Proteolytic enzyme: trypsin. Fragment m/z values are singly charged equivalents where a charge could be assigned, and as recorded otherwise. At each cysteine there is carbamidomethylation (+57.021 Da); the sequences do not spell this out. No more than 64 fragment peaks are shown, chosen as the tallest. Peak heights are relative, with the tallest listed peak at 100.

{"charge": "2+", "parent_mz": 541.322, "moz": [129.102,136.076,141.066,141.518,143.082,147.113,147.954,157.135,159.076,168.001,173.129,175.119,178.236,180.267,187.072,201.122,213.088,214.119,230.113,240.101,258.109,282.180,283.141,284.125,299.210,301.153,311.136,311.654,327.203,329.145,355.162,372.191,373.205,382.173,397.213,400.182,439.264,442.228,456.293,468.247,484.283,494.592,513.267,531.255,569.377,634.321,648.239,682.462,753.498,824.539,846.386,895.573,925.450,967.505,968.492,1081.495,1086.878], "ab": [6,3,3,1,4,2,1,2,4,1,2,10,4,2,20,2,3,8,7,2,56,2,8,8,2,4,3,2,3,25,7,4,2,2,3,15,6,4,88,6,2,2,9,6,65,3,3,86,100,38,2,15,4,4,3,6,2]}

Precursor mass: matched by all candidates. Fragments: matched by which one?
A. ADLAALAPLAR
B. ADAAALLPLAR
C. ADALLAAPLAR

Answer B: ADAAALLPLAR. Looking at matched b and y ions, we get 5 for A, 12 for B and 7 for C.

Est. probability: 0.99
Annotated peaks:
y1	175.119
y4	456.293
y5	569.377
y6	682.462
y7	753.498
y8	824.539
y9	895.573
b2	187.072
b3	258.109
b4	329.145
b5	400.182
b6	513.267
y4-NH3	439.264
b3-H2O	240.101
b4-H2O	311.136
b5-H2O	382.173
a2	159.076
a3	230.113
a4	301.153
a5	372.191
int AA	143.082
int AAA	214.119
int PLA	282.180
int AAAL	327.203